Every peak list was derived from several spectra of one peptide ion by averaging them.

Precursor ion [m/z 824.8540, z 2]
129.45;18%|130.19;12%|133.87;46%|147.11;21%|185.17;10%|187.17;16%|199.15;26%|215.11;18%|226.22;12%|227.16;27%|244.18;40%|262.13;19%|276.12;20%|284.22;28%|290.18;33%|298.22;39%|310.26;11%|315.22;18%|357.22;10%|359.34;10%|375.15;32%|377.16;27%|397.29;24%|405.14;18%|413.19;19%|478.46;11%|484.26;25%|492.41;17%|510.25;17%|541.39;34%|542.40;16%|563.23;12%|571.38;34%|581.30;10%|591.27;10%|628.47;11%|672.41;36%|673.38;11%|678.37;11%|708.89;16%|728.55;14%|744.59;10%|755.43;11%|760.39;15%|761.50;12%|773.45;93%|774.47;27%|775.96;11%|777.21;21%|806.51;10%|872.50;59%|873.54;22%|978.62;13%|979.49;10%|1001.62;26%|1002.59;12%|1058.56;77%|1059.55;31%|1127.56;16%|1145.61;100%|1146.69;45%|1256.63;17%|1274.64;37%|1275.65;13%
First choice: VDC[+57.0215]ESGEVTTSSSYK
Conf.: almost certain
PTMs: carbamidomethylation on C3 | Explained intensity: 58% | Backbone bonds with an ion: 13 of 14
Fragment ions:
y1	147.11
y2	310.26
y3	397.29
y4	484.26
y5	571.38
y6	672.41
y7	773.45
y8	872.50
y9	1001.62
y10	1058.56
y11	1145.61
y12	1274.64
b2	215.11
b3	375.15
b5	591.27
b7	777.21
y1-NH3	130.19
y7-H2O	755.43
y11-H2O	1127.56
y12-H2O	1256.63
b3-H2O	357.22
a2	187.17
a5	563.23
y6 13C	673.38
y7 13C	774.47
y8 13C	873.54
y9 13C	1002.59
y10 13C	1059.55
y11 13C	1146.69
y12 13C	1275.65

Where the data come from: The sample analysed here came from Zea mays. Fragmented using HCD. Low-resolution MS/MS; allow 0.5 m/z on fragment masses.